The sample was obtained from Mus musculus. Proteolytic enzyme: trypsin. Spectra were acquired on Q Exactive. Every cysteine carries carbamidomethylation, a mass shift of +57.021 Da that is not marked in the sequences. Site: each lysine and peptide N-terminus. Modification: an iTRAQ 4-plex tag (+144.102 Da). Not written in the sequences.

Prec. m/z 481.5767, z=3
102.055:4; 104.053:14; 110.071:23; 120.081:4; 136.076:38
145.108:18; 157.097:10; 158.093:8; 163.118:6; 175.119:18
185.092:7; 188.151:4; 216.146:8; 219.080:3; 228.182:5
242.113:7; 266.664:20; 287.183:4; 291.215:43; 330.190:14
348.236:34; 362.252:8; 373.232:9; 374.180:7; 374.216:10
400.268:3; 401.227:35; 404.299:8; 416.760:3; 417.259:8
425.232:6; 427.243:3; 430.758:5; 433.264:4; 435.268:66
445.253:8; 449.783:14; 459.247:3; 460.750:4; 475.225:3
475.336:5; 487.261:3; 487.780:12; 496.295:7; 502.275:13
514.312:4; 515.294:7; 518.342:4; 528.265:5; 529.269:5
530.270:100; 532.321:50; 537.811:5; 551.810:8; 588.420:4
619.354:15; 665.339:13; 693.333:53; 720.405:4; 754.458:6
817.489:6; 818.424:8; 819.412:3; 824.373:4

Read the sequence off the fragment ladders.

Precursor m/z 481.5767, charge 3+, neutral mass 1441.708 Da.

Here is the y series, read from the C-terminus and starting from water plus a proton (19.018):
y1 291.215: +272.197 = K(+144.10)
y2 348.236: +57.021 = G
y3 435.268: +87.032 = S
y4 532.321: +97.053 = P
y5 619.354: +87.033 = S
Mass difference, last y ion to MH+: 823.36 = unidentified residues

b ladder from the N-terminus, baseline proton = 1.007:
b1 216.146: +215.139 = A with the terminal +144.10
b2 330.190: +114.044 = N
b3 401.227: +71.037 = A
b4 530.270: +129.043 = E
b5 693.333: +163.063 = Y
b6 824.373: +131.040 = M

The matched peptide reads ANAEYMSPSGK and has a calculated mass of 1441.711 Da.

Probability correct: 0.99
Explained peaks:
102.06 → immonium E
104.05 → immonium M
136.08 → immonium Y
145.11 → cleaved tag
157.10 → int SP-28
185.09 → int SP
188.15 → a1
216.15 → b1
219.08 → int MS
242.11 → int PSG
266.66 → y4^2+
291.22 → y1
330.19 → b2
348.24 → y2
373.23 → a3
401.23 → b3
417.26 → y3-18
435.27 → y3
502.28 → a4
514.31 → y4-18
515.29 → y4-17
530.27 → b4
532.32 → y4
619.35 → y5
665.34 → a5
693.33 → b5
824.37 → b6